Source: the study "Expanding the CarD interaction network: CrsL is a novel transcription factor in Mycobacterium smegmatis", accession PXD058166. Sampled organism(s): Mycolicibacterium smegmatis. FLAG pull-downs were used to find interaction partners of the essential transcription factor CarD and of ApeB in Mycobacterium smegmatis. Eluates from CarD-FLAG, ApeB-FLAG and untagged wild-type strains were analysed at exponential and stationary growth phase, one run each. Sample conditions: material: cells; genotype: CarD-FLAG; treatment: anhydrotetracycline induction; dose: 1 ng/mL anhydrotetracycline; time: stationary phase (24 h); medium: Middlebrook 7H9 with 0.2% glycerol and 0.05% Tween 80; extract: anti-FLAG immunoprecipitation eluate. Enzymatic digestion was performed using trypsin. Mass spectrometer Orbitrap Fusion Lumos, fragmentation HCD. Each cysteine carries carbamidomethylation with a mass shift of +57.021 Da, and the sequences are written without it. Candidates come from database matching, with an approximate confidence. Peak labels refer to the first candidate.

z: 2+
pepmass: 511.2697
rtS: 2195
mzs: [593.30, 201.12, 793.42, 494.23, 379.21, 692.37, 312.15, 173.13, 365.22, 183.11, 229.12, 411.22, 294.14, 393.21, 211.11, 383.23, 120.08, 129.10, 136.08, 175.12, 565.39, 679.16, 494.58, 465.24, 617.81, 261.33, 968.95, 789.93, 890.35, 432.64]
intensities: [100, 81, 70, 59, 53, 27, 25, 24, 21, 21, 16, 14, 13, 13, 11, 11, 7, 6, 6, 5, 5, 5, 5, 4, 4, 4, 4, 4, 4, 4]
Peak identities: 120.08 F immonium; 175.12 y1+; 201.12 a2+; 211.11 b2-H2O+; 229.12 b2+; 312.15 b3-H2O+; 379.21 y3+; 411.22 b4-H2O+; 494.23 y4+; 593.30 y5+; 692.37 y6+; 793.42 y7+
Interpretation: EVTVVDFGR 0.99
Modified residues: none
Calculated monoisotopic mass: 1020.5240 Da
Explained intensity: 75%
Cleavages seen: 6 of 8
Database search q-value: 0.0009
Species: Mycolicibacterium smegmatis
Measured neutral mass: 1020.525 Da